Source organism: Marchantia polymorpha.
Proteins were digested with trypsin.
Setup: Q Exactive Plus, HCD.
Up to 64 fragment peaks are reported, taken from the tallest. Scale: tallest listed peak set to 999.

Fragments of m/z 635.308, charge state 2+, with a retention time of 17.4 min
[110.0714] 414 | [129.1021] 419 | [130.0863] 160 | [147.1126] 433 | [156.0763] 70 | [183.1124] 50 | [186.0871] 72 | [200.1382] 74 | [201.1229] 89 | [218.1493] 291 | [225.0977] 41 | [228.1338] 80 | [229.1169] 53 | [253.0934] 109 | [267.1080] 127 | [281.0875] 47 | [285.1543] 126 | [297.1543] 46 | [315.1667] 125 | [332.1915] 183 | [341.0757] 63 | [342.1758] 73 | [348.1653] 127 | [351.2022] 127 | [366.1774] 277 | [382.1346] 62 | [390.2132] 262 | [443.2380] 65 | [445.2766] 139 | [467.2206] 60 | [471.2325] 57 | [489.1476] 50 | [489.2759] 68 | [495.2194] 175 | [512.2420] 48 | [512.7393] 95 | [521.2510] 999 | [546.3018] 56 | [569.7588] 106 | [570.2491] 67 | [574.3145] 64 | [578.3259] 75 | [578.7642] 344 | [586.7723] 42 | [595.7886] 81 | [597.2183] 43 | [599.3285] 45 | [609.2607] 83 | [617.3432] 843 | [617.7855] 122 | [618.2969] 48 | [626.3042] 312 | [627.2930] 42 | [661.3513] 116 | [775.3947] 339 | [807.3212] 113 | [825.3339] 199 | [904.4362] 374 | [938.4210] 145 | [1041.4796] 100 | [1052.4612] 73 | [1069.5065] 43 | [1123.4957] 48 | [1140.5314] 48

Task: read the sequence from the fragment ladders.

Precursor at m/z 635.308 and 2+, hence neutral mass 1268.601 Da.

y series, C-terminal end first, starting from the mass of water plus a proton (19.018):
y1 147.1126: +128.0948 = K
y2 218.1493: +71.0367 = A
y3 332.1915: +114.0422 = N
y4 445.2766: +113.0851 = L/I
y5 574.3145: +129.0379 = E
y6 661.3513: +87.0368 = S
y7 775.3947: +114.0434 = N
y8 904.4362: +129.0415 = E
Spacing between the final y ion and MH+: 365.17 = residues not identified by this step

From a start of one proton (1.007), the b ions read from the N-terminal end:
b2 229.1169: +228.1096 = a gap (could be D + L/I, or E + V, or M + P, in either order)
b3 366.1774: +137.0605 = H
b4 495.2194: +129.0420 = E
b5 609.2607: +114.0413 = N
b7 825.3339: +216.0732 = a gap (could be D + T, or E + S, in either order)
b8 938.4210: +113.0871 = L/I
b9 1052.4612: +114.0402 = N
b10 1123.4957: +71.0345 = A
Last b ion to whole peptide (MH+, less water): 128.10 = K

These singly charged ions give only part of the sequence: <228.1096>HENSELNAK. Leu and Ile weigh the same, so both are written L.

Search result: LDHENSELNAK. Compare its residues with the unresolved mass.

- LD: calculated 228.111, observed 228.1096
Peptide mass: 1268.600 Da (calculated).

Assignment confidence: 0.99
Peak identities:
ion	m/z
immonium H	110.0714
y1-H2O	129.1021
y1-NH3	130.0863
y1	147.1126
internal NA	186.0871
y2-H2O	200.1382
a2	201.1229
y2	218.1493
internal DH-CO	225.0977
internal LN	228.1338
b2	229.1169
internal DH	253.0934
internal HE	267.1080
y3-NH3	315.1667
y3	332.1915
b3-H2O	348.1653
b3	366.1774
internal DHE	382.1346
y4	445.2766
a4	467.2206
b4	495.2194
y9-H2O++	512.2420
y9-NH3++	512.7393
y9++	521.2510
y10-H2O++	569.7588
y10-NH3++	570.2491
y5	574.3145
y10++	578.7642
b5	609.2607
parent-H2O++	626.3042
y6	661.3513
y7	775.3947
b7-H2O	807.3212
b7	825.3339
y8	904.4362
b8	938.4210
b9	1052.4612
b10	1123.4957